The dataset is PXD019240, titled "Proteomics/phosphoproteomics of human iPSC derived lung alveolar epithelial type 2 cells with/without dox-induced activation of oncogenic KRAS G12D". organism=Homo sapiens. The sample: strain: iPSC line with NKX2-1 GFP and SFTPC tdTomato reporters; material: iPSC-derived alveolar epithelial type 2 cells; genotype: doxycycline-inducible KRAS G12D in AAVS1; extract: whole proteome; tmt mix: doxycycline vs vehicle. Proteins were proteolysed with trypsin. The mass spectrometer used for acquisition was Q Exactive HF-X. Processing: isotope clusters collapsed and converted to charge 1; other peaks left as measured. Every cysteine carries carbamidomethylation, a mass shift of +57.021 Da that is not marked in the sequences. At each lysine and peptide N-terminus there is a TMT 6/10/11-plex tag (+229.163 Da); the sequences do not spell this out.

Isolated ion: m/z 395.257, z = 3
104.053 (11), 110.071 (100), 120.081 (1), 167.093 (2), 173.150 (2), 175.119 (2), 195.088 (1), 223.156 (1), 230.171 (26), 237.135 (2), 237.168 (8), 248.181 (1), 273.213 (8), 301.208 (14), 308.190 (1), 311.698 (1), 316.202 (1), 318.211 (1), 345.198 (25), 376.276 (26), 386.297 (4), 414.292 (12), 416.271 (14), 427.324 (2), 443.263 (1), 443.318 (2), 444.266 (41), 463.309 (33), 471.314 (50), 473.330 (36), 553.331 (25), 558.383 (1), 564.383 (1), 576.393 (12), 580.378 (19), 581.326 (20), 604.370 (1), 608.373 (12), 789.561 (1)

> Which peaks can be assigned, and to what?
imm H = 110.071; GH-CO internal = 167.093; GH internal = 195.088; y2-H2O²⁺ = 223.156; intact tag = 230.171; a1 = 273.213; b1 = 301.208; y1 = 376.276; a2 = 386.297; b2 = 414.292; a3 = 443.318; y2 = 463.309; b3 = 471.314; y3-H2O = 558.383; y3 = 576.393; a4 = 580.378; b4 = 608.373

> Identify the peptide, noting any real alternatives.
1. AIGHLSK (prob. 98%)

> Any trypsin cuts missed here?
It has none.

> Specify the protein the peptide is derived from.
Elongator complex protein 1 (ELP1, O95163), residues 946 to 952.

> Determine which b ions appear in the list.
b1, b2, b3 and b4.